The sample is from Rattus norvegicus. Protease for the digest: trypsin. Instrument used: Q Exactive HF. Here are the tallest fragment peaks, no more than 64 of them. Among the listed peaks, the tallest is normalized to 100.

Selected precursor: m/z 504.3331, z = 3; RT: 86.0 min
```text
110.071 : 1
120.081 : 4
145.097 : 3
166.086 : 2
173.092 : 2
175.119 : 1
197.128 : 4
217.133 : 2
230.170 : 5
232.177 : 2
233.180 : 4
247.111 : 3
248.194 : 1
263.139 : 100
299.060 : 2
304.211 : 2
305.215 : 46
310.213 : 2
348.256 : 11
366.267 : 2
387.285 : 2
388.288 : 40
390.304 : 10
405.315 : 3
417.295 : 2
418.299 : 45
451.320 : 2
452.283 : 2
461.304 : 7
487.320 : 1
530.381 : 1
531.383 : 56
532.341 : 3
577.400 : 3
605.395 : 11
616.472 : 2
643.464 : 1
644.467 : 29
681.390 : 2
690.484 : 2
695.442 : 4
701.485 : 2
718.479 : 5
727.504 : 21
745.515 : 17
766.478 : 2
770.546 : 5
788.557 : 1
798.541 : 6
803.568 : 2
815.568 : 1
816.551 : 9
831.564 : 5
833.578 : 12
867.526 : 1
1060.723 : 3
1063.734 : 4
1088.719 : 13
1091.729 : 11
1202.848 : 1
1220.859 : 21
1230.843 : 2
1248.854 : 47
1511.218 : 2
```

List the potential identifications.
(tmtpro)-IILTAK(tmtpro)PF
Confidence in the match: high, 99%

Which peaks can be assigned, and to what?
F immonium 120.081; internal TA-CO 145.097; y1 166.086; internal TA 173.092; y2 263.139; intact tag 305.215; a1 390.304; b1 418.299; b2 531.383; internal TAK(tmtpro) 605.395; a3 616.472; b3 644.467; y3 695.442; internal LTAK(tmtpro) 718.479; b4-H2O 727.504; b4 745.515; y4 766.478; a5 788.557; b5-H2O 798.541; b5 816.551; y5 867.526; a6 1220.859; b6-H2O 1230.843; b6 1248.854

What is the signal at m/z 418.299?
m/z 418.299 is identified as b1, representing the first residue (I), charge 1+.